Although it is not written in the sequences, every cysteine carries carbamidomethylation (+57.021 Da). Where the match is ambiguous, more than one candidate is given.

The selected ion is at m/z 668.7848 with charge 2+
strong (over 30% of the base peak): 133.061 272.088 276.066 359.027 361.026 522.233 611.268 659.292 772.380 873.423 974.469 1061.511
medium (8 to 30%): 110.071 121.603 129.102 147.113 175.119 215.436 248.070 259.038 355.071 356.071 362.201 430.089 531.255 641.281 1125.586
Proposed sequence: DCSTTLHCGGTK (0.99)
Calculated monoisotopic mass: 1335.5547 Da | Bond coverage: 9 of 11 | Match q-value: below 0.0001 | From protein: Uncharacterized protein (A0A7M7HBD0) | Residues: 497-508 | Stretches of unproven order: G9-T11
Annotated peaks: 659.292 (y6), 1061.511 (y10), 276.066 (b2), 522.233 (y5), 772.380 (y7), 974.469 (y9), 611.268 (y11++), 873.423 (y8), 129.102 (y1-H2O), 110.071 (immonium H), 147.113 (y1), 531.255 (y10++), 362.201 (y4), 248.070 (a2), 641.281 (y6-H2O)

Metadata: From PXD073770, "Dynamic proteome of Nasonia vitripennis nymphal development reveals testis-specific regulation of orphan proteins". Sample origin: Nasonia vitripennis. The protein sample was treated with trypsin for digestion. Data were collected on Q Exactive HF.